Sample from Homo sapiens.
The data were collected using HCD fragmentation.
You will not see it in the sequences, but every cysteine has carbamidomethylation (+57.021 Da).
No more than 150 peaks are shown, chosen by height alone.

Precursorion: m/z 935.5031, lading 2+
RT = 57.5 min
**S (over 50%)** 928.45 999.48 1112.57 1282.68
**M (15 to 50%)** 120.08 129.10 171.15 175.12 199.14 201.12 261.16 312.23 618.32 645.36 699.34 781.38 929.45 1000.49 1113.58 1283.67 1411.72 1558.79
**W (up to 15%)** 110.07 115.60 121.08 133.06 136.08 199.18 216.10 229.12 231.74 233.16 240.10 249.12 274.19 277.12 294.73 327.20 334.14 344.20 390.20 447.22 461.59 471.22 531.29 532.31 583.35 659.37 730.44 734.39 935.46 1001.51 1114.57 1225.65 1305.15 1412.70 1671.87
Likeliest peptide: VVLFEGILAFYSQEVR 0.99
Mods: none | Formula: C89H136N20O24 | Monoisotopic mass: 1869.0036 Da | Precursor mass error: -6.4 ppm | Intensity explained: 86% | Backbone bonds with an ion: 13 of 15 | Species: Homo sapiens | Neutral mass: 1868.992 Da
Fragment annotation: 120.08 = imm F; 121.08 = imm F+i; 136.08 = imm Y; 171.15 = a2; 175.12 = y1; 199.14 = b2; 201.12 = internal EV-28; 216.10 = internal SQ; 229.12 = internal EV; 233.16 = internal LF-28; 249.12 = internal FE-28; 261.16 = internal LF; 274.19 = y2; 277.12 = internal FE; 312.23 = b3; 334.14 = internal FEG; 390.20 = internal LFE; 447.22 = internal LFEG; 531.29 = y4; 618.32 = y5; 645.36 = b6; 781.38 = y6; 928.45 = y7; 929.45 = y7+i; 999.48 = y8; 1000.49 = y8+i; 1112.57 = y9; 1113.58 = y9+i; 1114.57 = y9+2i; 1225.65 = y10; 1282.68 = y11; 1283.67 = y11+i; 1411.72 = y12; 1558.79 = y13; 1671.87 = y14